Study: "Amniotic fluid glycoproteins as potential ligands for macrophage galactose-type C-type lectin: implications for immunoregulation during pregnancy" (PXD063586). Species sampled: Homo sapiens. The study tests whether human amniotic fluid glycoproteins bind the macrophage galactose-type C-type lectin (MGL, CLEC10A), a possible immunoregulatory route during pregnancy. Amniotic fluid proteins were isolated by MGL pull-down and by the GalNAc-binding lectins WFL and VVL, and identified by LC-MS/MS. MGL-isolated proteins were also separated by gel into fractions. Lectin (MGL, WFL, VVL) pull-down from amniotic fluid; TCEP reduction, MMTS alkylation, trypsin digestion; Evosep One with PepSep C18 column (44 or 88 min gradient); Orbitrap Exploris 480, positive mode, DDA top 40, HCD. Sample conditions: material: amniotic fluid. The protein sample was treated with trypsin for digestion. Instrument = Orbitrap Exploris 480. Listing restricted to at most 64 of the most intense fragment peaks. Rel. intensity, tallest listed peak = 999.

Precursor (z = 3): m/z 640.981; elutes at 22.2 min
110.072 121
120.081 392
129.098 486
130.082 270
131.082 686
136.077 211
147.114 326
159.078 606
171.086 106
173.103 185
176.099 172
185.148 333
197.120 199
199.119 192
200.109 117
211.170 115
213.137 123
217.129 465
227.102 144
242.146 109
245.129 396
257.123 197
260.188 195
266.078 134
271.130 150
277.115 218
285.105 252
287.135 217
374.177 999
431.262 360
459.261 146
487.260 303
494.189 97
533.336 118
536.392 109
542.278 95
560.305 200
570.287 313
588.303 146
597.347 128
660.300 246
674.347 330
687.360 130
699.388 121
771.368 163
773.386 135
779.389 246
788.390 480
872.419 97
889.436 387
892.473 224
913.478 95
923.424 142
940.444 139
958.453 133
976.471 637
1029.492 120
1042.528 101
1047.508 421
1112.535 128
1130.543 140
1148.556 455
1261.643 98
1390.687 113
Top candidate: SAQPFEITASTNNEGNLK
Posterior probability: 99%
Modifications: none
Matched intensity: 47%
Bonds covered: 13 of 17
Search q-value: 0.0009
Protein's organism: Homo sapiens
Observed mass: 1919.921 Da
Cleavage: one end was not made by the enzyme
Labelled peaks:
110.072 121 unknown
120.081 392 Imm-F
129.098 486 unknown
130.082 270 unknown
131.082 686 a2
136.077 211 unknown
147.114 326 y1
159.078 606 b2
171.086 106 unknown
173.103 185 unknown
176.099 172 unknown
185.148 333 unknown
197.120 199 unknown
199.119 192 unknown
200.109 117 unknown
211.170 115 unknown
213.137 123 unknown
217.129 465 unknown
227.102 144 unknown
242.146 109 unknown
245.129 396 int PF
257.123 197 unknown
260.188 195 unknown
266.078 134 unknown
271.130 150 unknown
277.115 218 unknown
285.105 252 unknown
287.135 217 b3
374.177 999 unknown
431.262 360 y4
459.261 146 unknown
487.260 303 unknown
494.189 97 unknown
533.336 118 unknown
536.392 109 unknown
542.278 95 unknown
560.305 200 y5
570.287 313 unknown
588.303 146 int PFEIT
597.347 128 unknown
660.300 246 b6
674.347 330 y6
687.360 130 unknown
699.388 121 unknown
771.368 163 y7-NH3
773.386 135 b7
779.389 246 unknown
788.390 480 y7
872.419 97 y8-NH3
889.436 387 y8
892.473 224 unknown
913.478 95 unknown
923.424 142 unknown
940.444 139 unknown
958.453 133 y9-H2O
976.471 637 y9
1029.492 120 y10-H2O
1042.528 101 unknown
1047.508 421 y10
1112.535 128 unknown
1130.543 140 y11-H2O
1148.556 455 y11
1261.643 98 y12
1390.687 113 y13